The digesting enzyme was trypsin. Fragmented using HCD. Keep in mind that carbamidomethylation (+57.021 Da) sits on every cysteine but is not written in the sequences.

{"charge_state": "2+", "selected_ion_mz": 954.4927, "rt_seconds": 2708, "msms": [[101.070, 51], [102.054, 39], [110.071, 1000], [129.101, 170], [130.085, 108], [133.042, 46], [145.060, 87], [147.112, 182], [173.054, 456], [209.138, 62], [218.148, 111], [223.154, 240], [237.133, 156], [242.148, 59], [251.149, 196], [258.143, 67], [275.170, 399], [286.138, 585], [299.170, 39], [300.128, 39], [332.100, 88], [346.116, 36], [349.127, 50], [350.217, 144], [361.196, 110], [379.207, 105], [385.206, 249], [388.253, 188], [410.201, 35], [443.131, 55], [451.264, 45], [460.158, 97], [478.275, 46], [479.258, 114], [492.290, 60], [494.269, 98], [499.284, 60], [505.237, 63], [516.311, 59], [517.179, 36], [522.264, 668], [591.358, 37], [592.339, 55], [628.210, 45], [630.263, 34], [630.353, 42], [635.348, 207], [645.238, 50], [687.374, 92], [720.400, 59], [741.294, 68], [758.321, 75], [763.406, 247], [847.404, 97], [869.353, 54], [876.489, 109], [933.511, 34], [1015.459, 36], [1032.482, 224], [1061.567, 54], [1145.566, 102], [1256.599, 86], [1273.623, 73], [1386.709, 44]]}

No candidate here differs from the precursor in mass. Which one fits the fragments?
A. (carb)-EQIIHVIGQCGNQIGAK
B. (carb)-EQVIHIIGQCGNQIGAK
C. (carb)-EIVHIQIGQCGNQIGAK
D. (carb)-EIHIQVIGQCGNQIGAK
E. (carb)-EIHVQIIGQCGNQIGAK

Select C ((carb)-EIVHIQIGQCGNQIGAK).

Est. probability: 99%
Peak labels: {"immonium Q": 101.070, "immonium E": 102.054, "immonium H": 110.071, "y1-H2O": 129.101, "y1-NH3": 130.085, "immonium C(cam)": 133.042, "a1": 145.060, "y1": 147.112, "b1": 173.054, "internal VH-CO": 209.138, "y2": 218.148, "internal HI-CO": 223.154, "internal VH": 237.133, "internal IQ": 242.148, "internal HI": 251.149, "a2": 258.143, "y3": 275.170, "b2": 286.138, "internal QIG": 299.170, "internal GNQ": 300.128, "internal CGN": 332.100, "internal GQC": 346.116, "internal IVH": 350.217, "internal HIQ": 379.207, "b3": 385.206, "y4": 388.253, "internal QCGN": 460.158, "internal VHIQ": 478.275, "internal HIQI": 492.290, "a4": 494.269, "y5-NH3": 499.284, "y5": 516.311, "b4": 522.264, "y6": 630.353, "b5": 635.348, "y7": 687.374, "b6": 763.406, "y8": 847.404, "b7": 876.489, "b8": 933.511, "y10-NH3": 1015.459, "y10": 1032.482, "b9": 1061.567, "y11": 1145.566, "y12-NH3": 1256.599, "y12": 1273.623, "y13": 1386.709}